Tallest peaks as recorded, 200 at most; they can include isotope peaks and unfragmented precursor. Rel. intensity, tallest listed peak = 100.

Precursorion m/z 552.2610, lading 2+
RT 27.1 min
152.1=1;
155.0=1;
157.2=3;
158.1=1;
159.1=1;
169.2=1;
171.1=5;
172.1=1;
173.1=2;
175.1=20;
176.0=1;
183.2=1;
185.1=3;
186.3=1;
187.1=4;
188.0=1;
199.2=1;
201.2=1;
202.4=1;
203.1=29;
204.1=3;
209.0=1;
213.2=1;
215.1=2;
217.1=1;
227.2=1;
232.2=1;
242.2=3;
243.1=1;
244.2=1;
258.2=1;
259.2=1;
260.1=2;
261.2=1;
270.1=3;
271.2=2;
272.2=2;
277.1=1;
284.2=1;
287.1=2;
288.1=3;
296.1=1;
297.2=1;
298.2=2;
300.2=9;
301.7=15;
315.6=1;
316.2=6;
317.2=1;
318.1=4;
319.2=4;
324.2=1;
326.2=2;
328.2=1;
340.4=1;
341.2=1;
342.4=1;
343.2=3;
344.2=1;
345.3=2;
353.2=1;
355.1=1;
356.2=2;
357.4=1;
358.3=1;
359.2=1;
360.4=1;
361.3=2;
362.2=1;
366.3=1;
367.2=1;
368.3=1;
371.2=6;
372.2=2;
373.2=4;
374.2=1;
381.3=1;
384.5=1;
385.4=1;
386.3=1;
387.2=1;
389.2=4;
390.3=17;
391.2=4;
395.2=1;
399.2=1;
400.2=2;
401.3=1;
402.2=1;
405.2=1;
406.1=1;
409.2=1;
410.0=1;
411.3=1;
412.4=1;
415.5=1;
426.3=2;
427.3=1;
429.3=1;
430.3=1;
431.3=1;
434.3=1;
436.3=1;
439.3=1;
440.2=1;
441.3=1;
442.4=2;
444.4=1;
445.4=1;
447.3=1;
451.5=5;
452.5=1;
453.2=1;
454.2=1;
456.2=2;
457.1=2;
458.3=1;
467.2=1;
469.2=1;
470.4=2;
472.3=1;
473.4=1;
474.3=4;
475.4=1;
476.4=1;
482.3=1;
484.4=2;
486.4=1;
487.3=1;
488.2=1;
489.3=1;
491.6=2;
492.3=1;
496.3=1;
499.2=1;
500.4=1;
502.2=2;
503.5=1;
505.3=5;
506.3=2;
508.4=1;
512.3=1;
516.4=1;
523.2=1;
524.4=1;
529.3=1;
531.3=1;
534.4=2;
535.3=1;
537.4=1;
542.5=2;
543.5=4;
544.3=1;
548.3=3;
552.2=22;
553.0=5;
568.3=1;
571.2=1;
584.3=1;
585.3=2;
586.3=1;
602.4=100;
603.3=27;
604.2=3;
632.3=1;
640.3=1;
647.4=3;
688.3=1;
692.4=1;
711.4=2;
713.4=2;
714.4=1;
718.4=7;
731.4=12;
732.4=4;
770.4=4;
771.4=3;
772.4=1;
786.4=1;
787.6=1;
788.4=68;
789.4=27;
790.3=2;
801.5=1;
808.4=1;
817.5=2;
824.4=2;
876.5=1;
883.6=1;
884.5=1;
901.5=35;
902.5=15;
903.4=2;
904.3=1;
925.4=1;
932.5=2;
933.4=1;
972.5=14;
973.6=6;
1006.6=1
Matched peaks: y3 (319.2); y4 (390.3); y5 (505.3); y6 (602.4); y6^2 (301.7); y7 (731.4); y8 (788.4); y9 (901.5); y10 (972.5); b2 (203.1); b3 (316.2); b5 (502.2); y1-H2O (157.2); y6-NH3 (585.3); y7-H2O (713.4); y8-H2O (770.4); b2-H2O (185.1); a3 (288.1); a5 (474.3); a2 or y1 (175.1); y4+i (391.2); y5+i (506.3); y6-NH3+i (586.3); y6+i (603.3); y7+i (732.4); y8+i (789.4); y9+i (902.5); y10+i (973.6)
Interpretation: MALGEPDASGR (confident)
Modified residues: none; Calculated mass: 1102.5077 Da; Mass error: -0.2 ppm; Explained intensity: 62%; Precursor neutral mass: 1102.507 Da

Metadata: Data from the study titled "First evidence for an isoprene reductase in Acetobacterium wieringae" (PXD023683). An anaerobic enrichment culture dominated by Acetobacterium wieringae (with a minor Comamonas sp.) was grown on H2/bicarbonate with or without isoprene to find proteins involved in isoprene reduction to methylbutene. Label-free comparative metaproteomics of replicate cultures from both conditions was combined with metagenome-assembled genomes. Sample conditions: organism: enrichment culture (Acetobacterium wieringae and Comamonas sp.); material: cells; medium: H2/bicarbonate minimal medium; treatment: isoprene; time: 10 days. The digest was prepared with trypsin. How were the spectra acquired? On Orbitrap Fusion Lumos, using HCD. Fragments were measured at unit resolution, so match them within 0.5 m/z.